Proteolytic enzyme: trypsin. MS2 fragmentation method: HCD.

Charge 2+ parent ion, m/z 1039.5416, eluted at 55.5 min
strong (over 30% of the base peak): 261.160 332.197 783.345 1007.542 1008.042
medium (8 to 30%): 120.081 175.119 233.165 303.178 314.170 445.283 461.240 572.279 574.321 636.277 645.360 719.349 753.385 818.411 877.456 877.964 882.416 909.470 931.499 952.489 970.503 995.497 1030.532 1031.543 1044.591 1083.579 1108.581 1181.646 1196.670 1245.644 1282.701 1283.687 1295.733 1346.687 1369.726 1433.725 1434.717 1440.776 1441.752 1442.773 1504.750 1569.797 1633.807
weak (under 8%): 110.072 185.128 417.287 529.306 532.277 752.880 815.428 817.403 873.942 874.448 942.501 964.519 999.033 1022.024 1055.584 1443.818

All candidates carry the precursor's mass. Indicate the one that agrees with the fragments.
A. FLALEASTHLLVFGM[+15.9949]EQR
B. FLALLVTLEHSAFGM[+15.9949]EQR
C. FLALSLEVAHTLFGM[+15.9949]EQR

Answer A: FLALEASTHLLVFGM[+15.9949]EQR.

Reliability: 0.99
Peak assignments: 175.12 y1 | 303.18 y2 | 636.28 y5 | 783.35 y6 | 882.42 y7 | 995.50 y8 | 1108.58 y9 | 1245.64 y10 | 1346.69 y11 | 1433.73 y12 | 1504.75 y13 | 752.88 y13^2 | 1633.81 y14 | 817.40 y14^2 | 873.94 y15^2 | 909.47 y16^2 | 261.16 b2 | 332.20 b3 | 445.28 b4 | 574.32 b5 | 645.36 b6 | 970.50 b9 | 1083.58 b10 | 1196.67 b11 | 1295.73 b12 | 952.49 b17^2 | 572.28 y5-CH4SO | 719.35 y6-CH4SO | 818.41 y7-CH4SO | 931.50 y8-CH4SO | 1181.65 y10-CH4SO | 1369.73 y12-CH4SO | 1569.80 y14-CH4SO | 815.43 b8-H2O | 233.17 a2 | 417.29 a4 | 942.50 a9 | 1055.58 a10 | 1007.54 precursor-CH4SO^2 | 1030.53 precursor-H2O^2 | 185.13 internal LA | 314.17 internal ALE | 110.07 Imm-H | 120.08 Imm-F | 753.39 y13^2 iso1 | 874.45 y15^2 iso1 | 1008.04 precursor-CH4SO^2 iso1 | 1434.72 y12 iso1